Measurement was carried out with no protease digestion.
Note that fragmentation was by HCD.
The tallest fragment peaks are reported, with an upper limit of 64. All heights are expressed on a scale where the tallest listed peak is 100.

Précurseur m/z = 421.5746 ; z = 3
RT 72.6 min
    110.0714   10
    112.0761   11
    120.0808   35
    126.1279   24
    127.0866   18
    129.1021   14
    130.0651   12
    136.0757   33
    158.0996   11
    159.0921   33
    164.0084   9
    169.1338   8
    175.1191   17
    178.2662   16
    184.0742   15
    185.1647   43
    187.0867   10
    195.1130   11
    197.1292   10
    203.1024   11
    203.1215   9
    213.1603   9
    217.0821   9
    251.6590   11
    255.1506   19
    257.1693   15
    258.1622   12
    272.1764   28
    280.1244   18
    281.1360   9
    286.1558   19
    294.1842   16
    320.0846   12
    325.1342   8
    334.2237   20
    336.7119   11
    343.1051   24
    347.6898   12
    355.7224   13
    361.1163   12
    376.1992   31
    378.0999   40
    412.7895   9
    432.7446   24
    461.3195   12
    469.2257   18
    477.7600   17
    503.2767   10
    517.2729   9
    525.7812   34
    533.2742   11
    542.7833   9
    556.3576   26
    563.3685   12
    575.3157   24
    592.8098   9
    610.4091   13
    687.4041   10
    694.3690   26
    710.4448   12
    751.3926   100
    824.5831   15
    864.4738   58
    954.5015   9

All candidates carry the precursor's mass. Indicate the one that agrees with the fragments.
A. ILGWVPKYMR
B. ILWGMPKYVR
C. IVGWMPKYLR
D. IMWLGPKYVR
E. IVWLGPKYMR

(E)

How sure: 0.99
Fragment assignments: Imm-Y 136.0757 | Imm-W 159.0921 | y1 175.1191 | a2 185.1647 | b2 213.1603 | internal VW-CO 258.1622 | internal VW 286.1558 | y5++ 347.6898 | y6++ 376.1992 | y7++ 432.7446 | y3 469.2257 | y8-NH3++ 517.2729 | y8++ 525.7812 | y9++ 575.3157 | y5 694.3690 | y6 751.3926 | y7 864.4738